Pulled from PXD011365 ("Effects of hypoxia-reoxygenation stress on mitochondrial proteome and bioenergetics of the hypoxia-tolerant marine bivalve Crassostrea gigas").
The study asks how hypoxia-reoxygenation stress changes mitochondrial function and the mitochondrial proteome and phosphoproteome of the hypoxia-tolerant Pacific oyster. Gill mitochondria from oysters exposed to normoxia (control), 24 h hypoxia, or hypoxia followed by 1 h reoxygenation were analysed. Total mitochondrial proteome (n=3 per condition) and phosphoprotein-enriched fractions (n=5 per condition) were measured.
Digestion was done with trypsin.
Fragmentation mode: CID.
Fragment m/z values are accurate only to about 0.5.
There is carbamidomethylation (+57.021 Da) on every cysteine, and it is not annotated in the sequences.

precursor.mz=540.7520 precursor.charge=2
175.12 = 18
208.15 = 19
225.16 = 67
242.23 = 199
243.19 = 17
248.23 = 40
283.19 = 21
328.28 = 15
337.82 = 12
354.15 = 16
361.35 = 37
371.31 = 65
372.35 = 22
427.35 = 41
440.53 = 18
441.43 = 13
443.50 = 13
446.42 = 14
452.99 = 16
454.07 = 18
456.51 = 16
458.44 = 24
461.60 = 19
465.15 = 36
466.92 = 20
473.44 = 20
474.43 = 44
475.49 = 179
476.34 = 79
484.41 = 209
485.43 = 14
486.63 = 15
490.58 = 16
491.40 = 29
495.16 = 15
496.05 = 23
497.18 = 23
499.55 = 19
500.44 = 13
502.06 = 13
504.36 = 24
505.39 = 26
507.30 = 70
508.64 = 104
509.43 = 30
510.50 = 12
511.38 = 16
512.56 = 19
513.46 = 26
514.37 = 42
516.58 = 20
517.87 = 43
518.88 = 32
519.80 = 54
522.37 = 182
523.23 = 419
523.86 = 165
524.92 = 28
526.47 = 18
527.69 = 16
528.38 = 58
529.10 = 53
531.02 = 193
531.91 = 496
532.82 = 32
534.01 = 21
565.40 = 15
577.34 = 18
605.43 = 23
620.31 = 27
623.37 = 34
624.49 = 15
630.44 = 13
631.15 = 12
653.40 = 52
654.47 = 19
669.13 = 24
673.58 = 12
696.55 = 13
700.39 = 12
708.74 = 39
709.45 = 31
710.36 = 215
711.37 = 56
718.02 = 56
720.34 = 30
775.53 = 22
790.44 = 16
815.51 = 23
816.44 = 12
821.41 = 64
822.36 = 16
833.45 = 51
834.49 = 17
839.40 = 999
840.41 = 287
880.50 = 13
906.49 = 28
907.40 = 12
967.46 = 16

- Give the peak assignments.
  {"y3": 361.35, "y5": 623.37, "y6": 710.36, "y7": 839.40, "y8 2+": 484.41, "b2": 242.23, "b3": 371.31, "b6": 720.34, "b8": 906.49, "y7-H2O": 821.41, "y8-H2O 2+": 475.49, "b2-NH3": 225.16, "prec-H2O 2+": 531.91, "b3 M+1": 372.35, "y5 M+1": 624.49, "y6 M+1": 711.37, "y7 M+1": 840.41, "b8 M+1": 907.40}

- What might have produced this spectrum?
  IQESM[Oxidation]DSVR
Confidence: 0.99

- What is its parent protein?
  Glutamate receptor-interacting protein 1 (CGI_10026499, K1S0N3), residues 631 to 639 (other genes whose proteins hold it: 1).

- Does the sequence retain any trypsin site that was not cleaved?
  None were missed.